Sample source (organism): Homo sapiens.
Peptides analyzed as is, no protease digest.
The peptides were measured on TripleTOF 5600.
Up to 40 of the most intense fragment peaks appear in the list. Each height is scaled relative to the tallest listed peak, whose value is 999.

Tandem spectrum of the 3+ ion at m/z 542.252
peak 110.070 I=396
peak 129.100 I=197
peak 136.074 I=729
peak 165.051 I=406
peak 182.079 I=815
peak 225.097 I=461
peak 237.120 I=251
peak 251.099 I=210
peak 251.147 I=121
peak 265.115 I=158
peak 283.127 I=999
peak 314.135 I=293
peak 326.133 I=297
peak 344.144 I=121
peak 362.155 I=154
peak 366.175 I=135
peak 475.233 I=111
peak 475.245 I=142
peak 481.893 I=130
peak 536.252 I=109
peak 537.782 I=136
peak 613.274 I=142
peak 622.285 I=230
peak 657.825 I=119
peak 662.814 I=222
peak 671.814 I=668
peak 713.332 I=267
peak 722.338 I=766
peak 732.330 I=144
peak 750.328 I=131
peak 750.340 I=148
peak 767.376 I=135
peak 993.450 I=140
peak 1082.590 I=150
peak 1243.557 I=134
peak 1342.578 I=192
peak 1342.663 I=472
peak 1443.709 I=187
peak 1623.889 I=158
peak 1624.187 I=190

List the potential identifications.
HSHLGSMKDYSVTY (99%)

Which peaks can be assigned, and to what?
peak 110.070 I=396 [immonium H]
peak 129.100 I=197 [n/a]
peak 136.074 I=729 [immonium Y]
peak 165.051 I=406 [n/a]
peak 182.079 I=815 [y1]
peak 225.097 I=461 [b2]
peak 237.120 I=251 [n/a]
peak 251.099 I=210 [internal YS]
peak 251.147 I=121 [internal HL]
peak 265.115 I=158 [y2-H2O]
peak 283.127 I=999 [y2]
peak 314.135 I=293 [n/a]
peak 326.133 I=297 [n/a]
peak 344.144 I=121 [b3-H2O]
peak 362.155 I=154 [b3]
peak 366.175 I=135 [n/a]
peak 475.233 I=111 [n/a]
peak 475.245 I=142 [b4]
peak 481.893 I=130 [n/a]
peak 536.252 I=109 [precursor-H2O(3+)]
peak 537.782 I=136 [n/a]
peak 613.274 I=142 [b11-H2O(2+)]
peak 622.285 I=230 [b11(2+)]
peak 657.825 I=119 [n/a]
peak 662.814 I=222 [b12-H2O(2+)]
peak 671.814 I=668 [b12(2+)]
peak 713.332 I=267 [b13-H2O(2+)]
peak 722.338 I=766 [b13(2+)]
peak 732.330 I=144 [b7-H2O]
peak 750.328 I=131 [n/a]
peak 750.340 I=148 [b7]
peak 767.376 I=135 [n/a]
peak 993.450 I=140 [b9]
peak 1082.590 I=150 [n/a]
peak 1243.557 I=134 [b11]
peak 1342.578 I=192 [n/a]
peak 1342.663 I=472 [b12]
peak 1443.709 I=187 [b13]
peak 1623.889 I=158 [n/a]
peak 1624.187 I=190 [n/a]